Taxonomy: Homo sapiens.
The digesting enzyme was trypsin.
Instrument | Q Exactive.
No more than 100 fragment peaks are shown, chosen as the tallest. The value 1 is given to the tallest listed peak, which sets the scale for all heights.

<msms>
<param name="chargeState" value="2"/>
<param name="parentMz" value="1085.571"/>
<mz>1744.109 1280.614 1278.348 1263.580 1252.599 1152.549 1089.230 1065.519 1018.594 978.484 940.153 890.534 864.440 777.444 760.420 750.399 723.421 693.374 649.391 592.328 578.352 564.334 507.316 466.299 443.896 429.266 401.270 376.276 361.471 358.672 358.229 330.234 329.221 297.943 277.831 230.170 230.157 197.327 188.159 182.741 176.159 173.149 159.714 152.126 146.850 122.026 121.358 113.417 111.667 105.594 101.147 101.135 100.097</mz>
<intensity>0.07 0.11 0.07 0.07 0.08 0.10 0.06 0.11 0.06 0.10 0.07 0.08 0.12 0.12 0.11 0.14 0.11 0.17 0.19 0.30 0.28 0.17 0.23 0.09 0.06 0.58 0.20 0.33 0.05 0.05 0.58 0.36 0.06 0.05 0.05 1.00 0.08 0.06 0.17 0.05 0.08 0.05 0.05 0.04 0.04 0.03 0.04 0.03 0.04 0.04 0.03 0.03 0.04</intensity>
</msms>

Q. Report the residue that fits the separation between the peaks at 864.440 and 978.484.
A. Observed difference: 114.044. Matching residue: asparagine (N). Residue mass: 114.043.

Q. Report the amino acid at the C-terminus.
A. Lysine, written K.

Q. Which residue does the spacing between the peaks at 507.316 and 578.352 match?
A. Gap: 71.036 | Match: alanine (A) | Residue mass: 71.037

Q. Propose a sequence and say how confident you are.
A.
1) [TMT6plex]-QAYTGNNSSQIQAAMK[TMT6plex] (confident, 99%)

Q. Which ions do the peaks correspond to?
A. 230.170 [intact tag], 330.234 [a1], 358.229 [b1], 376.276 [y1], 401.270 [a2], 429.266 [b2], 507.316 [y2], 564.334 [a3], 578.352 [y3], 592.328 [b3], 649.391 [y4], 693.374 [b4], 750.399 [b5], 760.420 [y5-NH3], 777.444 [y5], 864.440 [b6], 890.534 [y6], 978.484 [b7], 1018.594 [y7], 1065.519 [b8], 1152.549 [b9], 1263.580 [b10-NH3], 1280.614 [b10]

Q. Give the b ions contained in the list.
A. b1, b2, b3, b4, b5, b6, b7, b8, b9 and b10.